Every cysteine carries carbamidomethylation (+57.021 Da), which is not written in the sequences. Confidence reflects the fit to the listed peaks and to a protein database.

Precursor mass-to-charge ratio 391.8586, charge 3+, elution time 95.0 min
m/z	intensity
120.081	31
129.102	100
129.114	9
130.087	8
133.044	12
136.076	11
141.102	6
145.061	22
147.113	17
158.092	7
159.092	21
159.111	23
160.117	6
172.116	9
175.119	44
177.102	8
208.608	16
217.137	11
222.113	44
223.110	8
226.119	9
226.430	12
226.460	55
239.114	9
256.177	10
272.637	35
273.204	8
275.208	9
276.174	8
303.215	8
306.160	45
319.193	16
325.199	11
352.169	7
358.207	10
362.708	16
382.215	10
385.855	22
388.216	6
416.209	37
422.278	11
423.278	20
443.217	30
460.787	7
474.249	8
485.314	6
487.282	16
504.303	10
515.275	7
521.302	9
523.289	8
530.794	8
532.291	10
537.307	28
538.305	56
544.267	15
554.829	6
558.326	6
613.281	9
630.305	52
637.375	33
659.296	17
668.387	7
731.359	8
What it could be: {"RVCVDTHMR": 0.99}
PTMs: only the fixed ones | Monoisotopic mass: 1172.5543 Da | Intensity explained: 41% | Cleavages seen: 7 of 8 | Stretches of unproven order: R1-V2
Ion assignments:
* 175.119 = y1
* 306.160 = y2
* 443.217 = y3
* 222.113 = y3++
* 544.267 = y4
* 272.637 = y4++
* 659.296 = y5
* 256.177 = b2
* 416.209 = b3
* 208.608 = b3++
* 515.275 = b4
* 630.305 = b5
* 731.359 = b6
* 158.092 = y1-NH3
* 120.081 = b2-NH3++
* 613.281 = b5-NH3
* 129.114 = a1
* 388.216 = a3
* 487.282 = a4
* 385.855 = prec-H2O+++
* 133.044 = C(cam) immonium

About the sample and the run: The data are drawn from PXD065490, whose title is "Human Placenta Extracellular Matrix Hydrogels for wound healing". The sample under study is from Homo sapiens. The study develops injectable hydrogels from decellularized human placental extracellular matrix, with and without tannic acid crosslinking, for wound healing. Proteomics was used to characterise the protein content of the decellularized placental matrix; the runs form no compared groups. The sample: material: decellularized placental extracellular matrix. Proteolysis: trypsin. Mass spectrometer used: Orbitrap Exploris 480.